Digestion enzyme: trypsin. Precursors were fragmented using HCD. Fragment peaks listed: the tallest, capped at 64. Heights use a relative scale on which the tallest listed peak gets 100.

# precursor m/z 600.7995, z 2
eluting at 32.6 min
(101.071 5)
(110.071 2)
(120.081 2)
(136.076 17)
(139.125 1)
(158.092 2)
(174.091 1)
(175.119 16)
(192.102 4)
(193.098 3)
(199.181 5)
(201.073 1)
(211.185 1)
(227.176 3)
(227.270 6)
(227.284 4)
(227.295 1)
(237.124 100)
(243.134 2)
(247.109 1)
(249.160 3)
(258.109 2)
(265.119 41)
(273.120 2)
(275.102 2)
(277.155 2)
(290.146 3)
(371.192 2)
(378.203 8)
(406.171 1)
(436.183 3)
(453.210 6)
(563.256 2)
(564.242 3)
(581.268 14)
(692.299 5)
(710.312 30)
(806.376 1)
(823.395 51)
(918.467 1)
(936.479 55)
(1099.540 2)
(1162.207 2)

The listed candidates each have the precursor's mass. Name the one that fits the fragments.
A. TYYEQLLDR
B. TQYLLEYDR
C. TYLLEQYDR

The answer is C, TYLLEQYDR. How many b and y ions does each candidate match? 5 for A, 4 for B and 10 for C.

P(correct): 0.99
Peak annotations:
m/z 101.071: Imm-Q
m/z 136.076: Imm-Y
m/z 158.092: y1-NH3
m/z 175.119: y1
m/z 199.181: internal LL-CO
m/z 227.176: internal LL
m/z 237.124: a2
m/z 243.134: internal LE
m/z 247.109: b2-H2O
m/z 249.160: internal YL-CO
m/z 258.109: internal EQ
m/z 265.119: b2
m/z 273.120: y2-NH3
m/z 277.155: internal YL
m/z 290.146: y2
m/z 371.192: internal LEQ
m/z 378.203: b3
m/z 436.183: y3-NH3
m/z 453.210: y3
m/z 563.256: y4-H2O
m/z 564.242: y4-NH3
m/z 581.268: y4
m/z 692.299: y5-H2O
m/z 710.312: y5
m/z 806.376: y6-NH3
m/z 823.395: y6
m/z 918.467: y7-H2O
m/z 936.479: y7
m/z 1099.540: y8